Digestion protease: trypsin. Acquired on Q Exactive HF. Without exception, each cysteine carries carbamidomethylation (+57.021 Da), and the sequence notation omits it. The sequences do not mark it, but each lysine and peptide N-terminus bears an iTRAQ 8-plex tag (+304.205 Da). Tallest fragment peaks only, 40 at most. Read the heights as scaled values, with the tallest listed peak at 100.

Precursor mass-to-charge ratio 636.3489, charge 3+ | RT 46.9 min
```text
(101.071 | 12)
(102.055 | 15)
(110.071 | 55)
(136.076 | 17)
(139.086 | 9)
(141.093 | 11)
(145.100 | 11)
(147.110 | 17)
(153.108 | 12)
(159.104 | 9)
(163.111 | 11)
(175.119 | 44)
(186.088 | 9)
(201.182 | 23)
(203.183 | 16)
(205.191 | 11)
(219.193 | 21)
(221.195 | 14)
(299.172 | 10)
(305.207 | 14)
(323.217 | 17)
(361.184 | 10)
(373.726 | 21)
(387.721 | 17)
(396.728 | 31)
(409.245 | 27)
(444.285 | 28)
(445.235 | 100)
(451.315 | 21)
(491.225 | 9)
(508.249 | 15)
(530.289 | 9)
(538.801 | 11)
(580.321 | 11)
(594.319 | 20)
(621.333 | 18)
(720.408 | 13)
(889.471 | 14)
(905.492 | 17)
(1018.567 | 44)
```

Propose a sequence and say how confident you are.
RPSEN[Deamidated]LGQVLFGER
Chance of being right: 0.99

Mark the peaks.
b5²⁺: 445.24
y9: 1018.57
y1: 175.12
b8²⁺: 594.32
y5: 621.33
b4²⁺: 387.72
y8: 905.49
y4: 508.25
imm E: 102.06
b5: 889.47
y6: 720.41
imm Q: 101.07
internal-LGQ: 299.17
y3: 361.18
internal-GQ: 186.09
y4-NH3: 491.23
b7²⁺: 530.29

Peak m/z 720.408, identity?
The identity of the m/z 720.408 peak is y6: the last 6 residues (VLFGER), charge 1+.

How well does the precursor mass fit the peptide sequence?
m/z calculated: 636.3478. Resulting error: +1.8 ppm.

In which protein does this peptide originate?
Transmembrane 9 superfamily member (TM9SF2, A0A452E1Y6), residues 89 to 102; number of other genes with the same peptide: 2.